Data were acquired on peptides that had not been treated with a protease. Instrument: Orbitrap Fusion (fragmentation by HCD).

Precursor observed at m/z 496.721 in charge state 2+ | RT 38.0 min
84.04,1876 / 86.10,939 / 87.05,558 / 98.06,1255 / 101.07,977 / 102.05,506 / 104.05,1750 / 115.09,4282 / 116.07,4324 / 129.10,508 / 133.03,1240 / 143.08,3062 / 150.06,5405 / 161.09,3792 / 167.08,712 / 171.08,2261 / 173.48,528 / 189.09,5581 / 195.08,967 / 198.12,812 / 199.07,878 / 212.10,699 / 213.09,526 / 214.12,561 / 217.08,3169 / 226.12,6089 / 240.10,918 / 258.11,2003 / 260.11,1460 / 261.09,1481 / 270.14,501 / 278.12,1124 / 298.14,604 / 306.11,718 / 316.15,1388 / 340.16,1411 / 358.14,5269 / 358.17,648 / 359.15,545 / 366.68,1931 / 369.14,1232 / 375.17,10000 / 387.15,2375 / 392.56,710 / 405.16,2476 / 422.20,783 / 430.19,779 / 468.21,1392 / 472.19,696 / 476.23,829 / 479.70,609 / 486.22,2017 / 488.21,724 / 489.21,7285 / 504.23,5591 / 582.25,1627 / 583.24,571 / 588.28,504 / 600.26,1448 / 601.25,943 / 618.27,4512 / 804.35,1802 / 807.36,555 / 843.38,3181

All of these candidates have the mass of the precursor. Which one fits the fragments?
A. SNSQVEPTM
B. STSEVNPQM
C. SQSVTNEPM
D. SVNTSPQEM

B
Tally of matched b and y ions: 2 for A, 11 for B, 2 for C and 2 for D.

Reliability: confident
Identified fragments: imm(E-H2O) = 84.04 | imm(N) = 87.05 | imm(Q) = 101.07 | imm(E) = 102.05 | imm(M) = 104.05 | y1 = 150.06 | a2 = 161.09 | b2-H2O = 171.08 | b2 = 189.09 | PQ-CO internal = 198.12 | SE-H2O internal = 199.07 | NP internal = 212.10 | VN internal = 214.12 | SE internal = 217.08 | PQ internal = 226.12 | b3-H2O = 258.11 | y2-H2O = 260.11 | y2-NH3 = 261.09 | y2 = 278.12 | SEV-H2O internal = 298.14 | SEV internal = 316.15 | NPQ internal = 340.16 | y3-NH3 = 358.14 | y3 = 375.17 | b4-H2O = 387.15 | b4 = 405.16 | SEVN internal = 430.19 | y4-NH3 = 472.19 | a5 = 476.23 | b5-H2O = 486.22 | precursor-NH3++ = 488.21 | y4 = 489.21 | b5 = 504.23 | y5 = 588.28 | b6-H2O = 600.26 | b6-NH3 = 601.25 | b6 = 618.27 | y7 = 804.35 | b8 = 843.38